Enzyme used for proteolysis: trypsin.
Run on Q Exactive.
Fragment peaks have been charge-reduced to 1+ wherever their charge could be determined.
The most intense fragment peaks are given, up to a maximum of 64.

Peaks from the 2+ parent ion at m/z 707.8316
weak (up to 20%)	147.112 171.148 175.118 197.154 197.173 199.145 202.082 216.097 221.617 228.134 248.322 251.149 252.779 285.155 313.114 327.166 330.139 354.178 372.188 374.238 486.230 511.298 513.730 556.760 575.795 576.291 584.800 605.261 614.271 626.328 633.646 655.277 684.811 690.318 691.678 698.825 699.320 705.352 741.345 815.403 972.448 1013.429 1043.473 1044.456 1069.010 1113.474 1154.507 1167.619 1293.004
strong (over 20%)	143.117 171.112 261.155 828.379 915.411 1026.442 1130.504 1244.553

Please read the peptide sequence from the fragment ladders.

The precursor ion (m/z 707.8316, charge 2+) has a neutral mass of 1413.649 Da.

Reading the y ions from the C-terminus, with water plus a proton (19.018) as the start:
y1 147.112: +128.094 = K
y2 261.155: +114.043 = N
y3 374.238: +113.083 = L/I
y4 511.298: +137.060 = H
y5 626.328: +115.030 = D
y6 741.345: +115.017 = D
y7 828.379: +87.034 = S
y8 915.411: +87.032 = S
y9 1043.473: +128.062 = Q
y10 1130.504: +87.031 = S
y11 1244.553: +114.049 = N
How far from the last y ion to MH+? 170.10 = tentatively A + V, or G + L/I, order unknown

In the b series, reading runs from the N-terminus and begins at a proton (1.007):
b2 171.112: +170.105 = tentatively A + V, or G + L/I, order unknown
b3 285.155: +114.043 = N
b4 372.188: +87.033 = S
b(n) 1154.507: +782.319 = a gap of unknown composition
Spacing between the final b ion and MH+ minus water: 242.14 = tentatively E + L/I, or K + N, order unknown

These singly charged ions give only part of the sequence: [170.105]NSQSSDDHLNK. L = Leu or Ile.

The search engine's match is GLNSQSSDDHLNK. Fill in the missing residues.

- GL: calculated 170.106, observed 170.105
Total: 1413.648 Da calculated, 1413.649 Da from the precursor.

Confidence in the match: 0.99
Fragment assignments: y8 915.41, y10 1130.50, y11 1244.55, a2 143.12, y7 828.38, y9-NH3 1026.44, b2 171.11, y2 261.16, b3 285.16, y9 1043.47, precursor-NH3²⁺ 699.32, y4 511.30, y11-NH3²⁺ 614.27, int. NS 202.08, b4 372.19, y5 626.33, y1 147.11, y9-NH3²⁺ 513.73, precursor-H2O²⁺ 698.83, y6 741.35, y3 374.24, int. SQ 216.10, y10-NH3 1113.47, b4-H2O 354.18, int. LN 228.13, b11 1154.51, int. NSQ 330.14, int. HL 251.15